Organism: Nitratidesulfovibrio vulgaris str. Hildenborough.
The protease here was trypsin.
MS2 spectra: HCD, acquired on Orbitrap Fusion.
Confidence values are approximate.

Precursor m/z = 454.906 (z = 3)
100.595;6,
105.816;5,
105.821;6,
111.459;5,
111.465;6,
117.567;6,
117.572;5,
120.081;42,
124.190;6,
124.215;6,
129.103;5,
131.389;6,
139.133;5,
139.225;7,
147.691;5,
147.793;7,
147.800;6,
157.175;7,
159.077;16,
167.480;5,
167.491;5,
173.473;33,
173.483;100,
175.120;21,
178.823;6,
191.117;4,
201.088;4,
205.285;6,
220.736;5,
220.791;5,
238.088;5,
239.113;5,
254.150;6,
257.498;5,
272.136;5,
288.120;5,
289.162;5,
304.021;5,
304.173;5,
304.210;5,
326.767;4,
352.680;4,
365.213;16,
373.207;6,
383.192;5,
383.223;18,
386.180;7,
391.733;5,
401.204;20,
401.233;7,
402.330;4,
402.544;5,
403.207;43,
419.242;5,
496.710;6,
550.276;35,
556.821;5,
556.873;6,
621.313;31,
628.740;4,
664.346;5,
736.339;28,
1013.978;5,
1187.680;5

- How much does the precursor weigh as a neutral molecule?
  It comes to 1361.696 Da, via (m/z − 1.00728) × 3.

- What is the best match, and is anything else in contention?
  LSAELLDAFNNR
P(correct): 0.99
Also possible: n/a

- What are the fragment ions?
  {"120.081": "immonium F", "175.120": "y1+", "254.150": "b3-H2O+", "272.136": "y2-NH3+", "288.120": "int(SAE)", "289.162": "y2+", "373.207": "a4+", "383.192": "b4-H2O+", "386.180": "y3-NH3+", "401.204": "b4+", "403.207": "y3+", "550.276": "y4+", "621.313": "y5+", "736.339": "y6+"}

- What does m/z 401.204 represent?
  The signal at m/z 401.204 corresponds to b4+, namely the first 4 residues (LSAE), charge 1+.

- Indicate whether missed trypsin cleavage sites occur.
  No, none.

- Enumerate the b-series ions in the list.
  b4.